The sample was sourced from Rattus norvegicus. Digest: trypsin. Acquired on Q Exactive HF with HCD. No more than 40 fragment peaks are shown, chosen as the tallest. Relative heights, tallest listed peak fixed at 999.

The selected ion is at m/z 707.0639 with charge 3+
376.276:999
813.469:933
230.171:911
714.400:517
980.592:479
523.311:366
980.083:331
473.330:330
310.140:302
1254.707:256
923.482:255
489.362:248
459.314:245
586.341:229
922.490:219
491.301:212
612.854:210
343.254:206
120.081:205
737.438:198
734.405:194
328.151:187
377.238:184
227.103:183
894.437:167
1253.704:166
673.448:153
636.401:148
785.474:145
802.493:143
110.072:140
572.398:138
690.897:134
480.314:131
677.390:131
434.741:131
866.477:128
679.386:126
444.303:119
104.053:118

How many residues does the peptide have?
Peptide length = 14 residues.

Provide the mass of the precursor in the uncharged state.
Result 2118.170 Da; calc: (m/z − 1.00728) × 3.

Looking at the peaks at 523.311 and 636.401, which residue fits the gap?
The gap amounts to 113.090; the matching residue is leucine or isoleucine (L/I) at residue mass 113.084.

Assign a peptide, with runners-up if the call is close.
[TMT6plex]-LQDQVPETIETLM[Oxidation]K[TMT6plex] 99%

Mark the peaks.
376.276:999 y1
813.469:933 b5
230.171:911 tag ion
714.400:517 b4
980.592:479 unknown
523.311:366 y2
980.083:331 unknown
473.330:330 unknown
310.140:302 int. PET-H2O
1254.707:256 b9 iso1
923.482:255 unknown
489.362:248 unknown
459.314:245 y2-CH4SO
586.341:229 b3
922.490:219 unknown
491.301:212 unknown
612.854:210 unknown
343.254:206 b1
120.081:205 unknown
737.438:198 y4
734.405:194 unknown
328.151:187 int. PET
377.238:184 unknown
227.103:183 unknown
894.437:167 unknown
1253.704:166 b9
673.448:153 y4-CH4SO
636.401:148 y3
785.474:145 a5
802.493:143 y5-CH4SO
110.072:140 unknown
572.398:138 y3-CH4SO
690.897:134 unknown
480.314:131 unknown
677.390:131 unknown
434.741:131 unknown
866.477:128 unknown
679.386:126 unknown
444.303:119 unknown
104.053:118 M immonium

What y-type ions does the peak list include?
y1, y2, y3 and y4.

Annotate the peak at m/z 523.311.
The peak at m/z 523.311 is the ion y2, which here means the last 2 residues (MK), charge 1+.

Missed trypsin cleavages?
Zero.